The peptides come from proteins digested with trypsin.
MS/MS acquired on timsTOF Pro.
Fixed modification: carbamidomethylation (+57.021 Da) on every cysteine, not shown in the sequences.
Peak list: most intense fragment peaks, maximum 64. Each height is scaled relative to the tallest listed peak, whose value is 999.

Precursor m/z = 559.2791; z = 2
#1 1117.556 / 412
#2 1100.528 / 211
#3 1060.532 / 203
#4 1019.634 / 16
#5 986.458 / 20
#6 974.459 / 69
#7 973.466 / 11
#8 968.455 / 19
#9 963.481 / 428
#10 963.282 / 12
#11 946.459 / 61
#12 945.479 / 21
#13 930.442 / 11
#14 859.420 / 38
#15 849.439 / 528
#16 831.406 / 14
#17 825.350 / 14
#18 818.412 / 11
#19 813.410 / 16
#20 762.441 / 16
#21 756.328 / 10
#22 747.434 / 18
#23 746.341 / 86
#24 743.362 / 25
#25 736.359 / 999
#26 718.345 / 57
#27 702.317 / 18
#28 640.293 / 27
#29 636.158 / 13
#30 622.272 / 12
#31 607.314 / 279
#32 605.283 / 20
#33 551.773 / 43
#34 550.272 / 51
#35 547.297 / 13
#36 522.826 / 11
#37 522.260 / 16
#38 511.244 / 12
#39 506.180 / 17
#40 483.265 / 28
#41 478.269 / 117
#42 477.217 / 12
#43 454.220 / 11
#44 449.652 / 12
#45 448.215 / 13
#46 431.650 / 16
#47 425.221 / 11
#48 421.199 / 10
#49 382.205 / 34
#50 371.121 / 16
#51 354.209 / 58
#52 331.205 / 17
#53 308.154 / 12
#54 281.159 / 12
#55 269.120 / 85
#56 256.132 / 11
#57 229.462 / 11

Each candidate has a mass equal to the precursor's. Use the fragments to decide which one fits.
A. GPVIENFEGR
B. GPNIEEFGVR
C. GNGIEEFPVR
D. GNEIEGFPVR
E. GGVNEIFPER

Candidate B, GPNIEEFGVR.

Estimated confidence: 0.99
Interpreted peaks: 269.120 (b3+); 331.205 (y3+); 354.209 (a4+); 382.205 (b4+); 425.221 (y7++); 478.269 (y4+); 511.244 (b5+); 522.260 (y9-NH3++); 550.272 (precursor-H2O++); 607.314 (y5+); 622.272 (b6-H2O+); 640.293 (b6+); 718.345 (y6-H2O+); 736.359 (y6+); 849.439 (y7+); 945.479 (y8-H2O+); 946.459 (y8-NH3+); 963.481 (y8+); 1060.532 (y9+); 1117.556 (precursor+)